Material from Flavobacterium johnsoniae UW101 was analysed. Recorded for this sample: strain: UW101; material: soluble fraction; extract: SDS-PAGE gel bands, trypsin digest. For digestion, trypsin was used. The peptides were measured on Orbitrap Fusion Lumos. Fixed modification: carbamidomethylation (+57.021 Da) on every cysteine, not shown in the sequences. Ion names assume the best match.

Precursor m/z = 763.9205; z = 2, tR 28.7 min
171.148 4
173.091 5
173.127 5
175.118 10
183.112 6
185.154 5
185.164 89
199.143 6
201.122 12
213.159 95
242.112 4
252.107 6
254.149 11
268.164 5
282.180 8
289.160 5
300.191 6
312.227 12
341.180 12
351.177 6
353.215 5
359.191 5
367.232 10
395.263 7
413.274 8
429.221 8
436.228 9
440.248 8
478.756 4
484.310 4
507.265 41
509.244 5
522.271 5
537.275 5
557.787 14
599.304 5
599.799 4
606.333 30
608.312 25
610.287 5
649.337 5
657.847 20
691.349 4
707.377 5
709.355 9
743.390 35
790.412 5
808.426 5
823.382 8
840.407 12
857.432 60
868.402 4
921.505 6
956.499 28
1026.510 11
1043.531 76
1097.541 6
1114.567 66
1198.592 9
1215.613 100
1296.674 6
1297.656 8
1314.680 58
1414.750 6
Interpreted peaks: 171.148 -> internal VV-CO, 173.091 -> internal TA, 173.127 -> internal VT-CO, 175.118 -> y1+, 183.112 -> internal VT-H2O, 185.164 -> a2+, 199.143 -> internal VV, 201.122 -> internal VT, 213.159 -> b2+, 252.107 -> internal NH, 282.180 -> internal VVT-H2O, 289.160 -> y2+, 300.191 -> internal VVT, 312.227 -> b3+, 351.177 -> internal VNH, 359.191 -> internal VTAS, 395.263 -> b4-H2O+, 413.274 -> b4+, 429.221 -> y7++, 436.228 -> y3+, 478.756 -> y8++, 484.310 -> b5+, 507.265 -> y4+, 522.271 -> y9++, 557.787 -> y10++, 599.304 -> y11-H2O++, 599.799 -> y11-NH3++, 606.333 -> y5+, 608.312 -> y11++, 649.337 -> y12-NH3++, 657.847 -> y12++, 707.377 -> y13++, 743.390 -> y6+, 840.407 -> y7-NH3+, 857.432 -> y7+, 921.505 -> b9+, 956.499 -> y8+, 1026.510 -> y9-NH3+, 1043.531 -> y9+, 1097.541 -> y10-NH3+, 1114.567 -> y10+, 1198.592 -> y11-NH3+, 1215.613 -> y11+, 1296.674 -> y12-H2O+, 1297.656 -> y12-NH3+, 1314.680 -> y12+
Best candidate: IVVTASVNHVAFNR, 99%
Chemical formula: C68H111N21O19 | Calculated monoisotopic mass: 1525.8365 Da | Error: -6.6 ppm | Intensity explained: 89% | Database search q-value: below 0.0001 | Protein's organism: Flavobacterium johnsoniae | Measured neutral mass: 1525.826 Da | Order not fixed by the main ion series: none